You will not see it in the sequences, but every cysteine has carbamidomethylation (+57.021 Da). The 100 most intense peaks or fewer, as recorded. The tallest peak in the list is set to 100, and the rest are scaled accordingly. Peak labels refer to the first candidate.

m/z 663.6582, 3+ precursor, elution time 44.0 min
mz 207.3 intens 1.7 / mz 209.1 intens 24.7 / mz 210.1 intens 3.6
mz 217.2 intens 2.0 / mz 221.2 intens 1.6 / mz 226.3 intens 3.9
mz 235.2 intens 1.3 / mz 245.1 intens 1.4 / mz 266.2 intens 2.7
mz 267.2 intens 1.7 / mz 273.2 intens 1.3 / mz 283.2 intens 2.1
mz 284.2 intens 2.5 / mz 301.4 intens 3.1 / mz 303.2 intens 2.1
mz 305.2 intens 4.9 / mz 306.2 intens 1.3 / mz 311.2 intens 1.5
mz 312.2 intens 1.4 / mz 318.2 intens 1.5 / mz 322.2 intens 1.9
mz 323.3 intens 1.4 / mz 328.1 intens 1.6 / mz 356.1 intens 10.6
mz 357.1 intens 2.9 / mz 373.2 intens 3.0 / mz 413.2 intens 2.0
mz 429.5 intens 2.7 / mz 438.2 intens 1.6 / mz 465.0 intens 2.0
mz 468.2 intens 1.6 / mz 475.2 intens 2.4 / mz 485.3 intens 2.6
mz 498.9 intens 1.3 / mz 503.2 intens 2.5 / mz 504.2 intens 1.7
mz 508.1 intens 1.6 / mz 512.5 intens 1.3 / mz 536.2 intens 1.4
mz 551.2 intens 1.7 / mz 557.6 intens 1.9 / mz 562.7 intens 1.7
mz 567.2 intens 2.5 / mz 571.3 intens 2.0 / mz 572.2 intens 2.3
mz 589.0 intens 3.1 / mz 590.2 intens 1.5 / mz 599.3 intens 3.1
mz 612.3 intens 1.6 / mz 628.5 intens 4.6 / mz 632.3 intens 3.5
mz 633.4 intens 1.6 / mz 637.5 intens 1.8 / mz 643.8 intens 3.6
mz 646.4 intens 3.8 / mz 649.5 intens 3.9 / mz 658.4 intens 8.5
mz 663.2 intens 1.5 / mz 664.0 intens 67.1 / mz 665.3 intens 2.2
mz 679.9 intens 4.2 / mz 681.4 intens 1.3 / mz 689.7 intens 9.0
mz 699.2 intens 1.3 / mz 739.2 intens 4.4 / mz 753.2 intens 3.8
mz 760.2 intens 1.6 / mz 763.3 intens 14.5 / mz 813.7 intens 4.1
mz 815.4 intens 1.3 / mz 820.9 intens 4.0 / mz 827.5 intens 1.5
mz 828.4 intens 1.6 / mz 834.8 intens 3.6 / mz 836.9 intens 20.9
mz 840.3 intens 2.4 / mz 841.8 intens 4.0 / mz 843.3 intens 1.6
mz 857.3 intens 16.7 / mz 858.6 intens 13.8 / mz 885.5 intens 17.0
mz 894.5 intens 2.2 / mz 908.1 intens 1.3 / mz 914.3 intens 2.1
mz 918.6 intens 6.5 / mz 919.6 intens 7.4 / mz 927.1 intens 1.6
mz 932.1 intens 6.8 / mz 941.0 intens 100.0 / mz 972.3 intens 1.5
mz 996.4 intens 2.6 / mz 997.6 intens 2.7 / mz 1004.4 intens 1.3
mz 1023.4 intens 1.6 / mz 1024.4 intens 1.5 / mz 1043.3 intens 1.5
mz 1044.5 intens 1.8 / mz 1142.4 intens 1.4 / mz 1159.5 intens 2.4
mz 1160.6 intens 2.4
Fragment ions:
305.2,y2-NH3
485.3,y3
589.0,y8^2+
632.3,y4
633.4,y4 M+1
689.7,y10^2+
763.3,y11^2+
836.9,y12^2+
857.3,y6
Assignment: HT[Dehydrated]PFFSNYRPQFYFR
Confidence: 0.85
Calculated mass: 1987.9482 Da
Backbone bonds with an ion: 7 of 14
Species: Bacillus subtilis
Order not fixed by the main ion series: H1-P3, S6-N7, Y8-R9, P10-Q11, Y13-R15

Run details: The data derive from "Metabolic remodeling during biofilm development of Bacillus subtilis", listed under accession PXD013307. Organism of origin: Bacillus subtilis subsp. subtilis NCIB 3610 = ATCC 6051 = DSM 10. Conditions of this sample: strain: NCIB 3610; material: pellicle biofilm cells; time: 28 h. Enzyme: trypsin. The fragmentation method was HCD. Expect fragment mass errors of up to 0.5 m/z.